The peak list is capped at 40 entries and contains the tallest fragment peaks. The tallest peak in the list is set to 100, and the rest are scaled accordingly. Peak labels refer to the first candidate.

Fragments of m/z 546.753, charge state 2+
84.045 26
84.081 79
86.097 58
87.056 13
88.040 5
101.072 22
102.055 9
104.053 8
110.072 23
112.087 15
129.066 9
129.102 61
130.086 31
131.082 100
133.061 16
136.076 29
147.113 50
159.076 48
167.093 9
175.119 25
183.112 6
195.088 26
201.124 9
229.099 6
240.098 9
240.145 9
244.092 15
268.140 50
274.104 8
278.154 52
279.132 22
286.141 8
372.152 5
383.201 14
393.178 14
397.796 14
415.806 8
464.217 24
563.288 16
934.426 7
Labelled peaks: 147.11 y1 +K; 278.15 y2 +M; 393.18 y3 +D; 464.22 y4 +A; 563.29 y5 +V; 934.43 y8 +DQQ; 159.08 b2 +SA; 274.10 b3 +D; 129.10 y1-H2O; 130.09 y1-NH3; 131.08 a2; 286.14 internal VAD; 372.15 internal DQQ; 84.05 Q-NH3 immonium; 84.08 K-NH3 immonium; 88.04 D immonium; 101.07 Q immonium; 104.05 M immonium
Leading candidate: SADQQVADMK
Confidence: firm, 99%
Monoisotopic mass: 1091.4917 Da; Matched intensity: 59%; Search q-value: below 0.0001; Neutral mass: 1091.491 Da; Order not fixed by the main ion series: S1-A2

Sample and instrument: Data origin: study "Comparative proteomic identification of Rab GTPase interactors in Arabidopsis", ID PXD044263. Organism of origin: Arabidopsis thaliana. The study sought candidate interactors of post-Golgi Rab GTPases in Arabidopsis roots. GFP-tagged RAB-A5c, RAB-A2a and RAB-G3f were pulled down with anti-GFP beads from crosslinked microsomes, with untagged wild-type Col-0 plants as control, about three replicates per line. Interactor lists were ranked by comparing the proteomes. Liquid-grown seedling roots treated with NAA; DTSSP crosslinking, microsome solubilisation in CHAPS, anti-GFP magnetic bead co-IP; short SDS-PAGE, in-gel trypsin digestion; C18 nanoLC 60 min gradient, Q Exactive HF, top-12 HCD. Sample conditions: strain: Col-0; material: roots; treatment: naphthyl acetic acid; dose: 5 µM; time: 3 days after treatment (17 days growth); medium: 0.3x Murashige and Skoog, 1% sucrose, liquid; extract: anti-GFP co-immunoprecipitation of crosslinked microsomes. The peptides result from digestion with trypsin.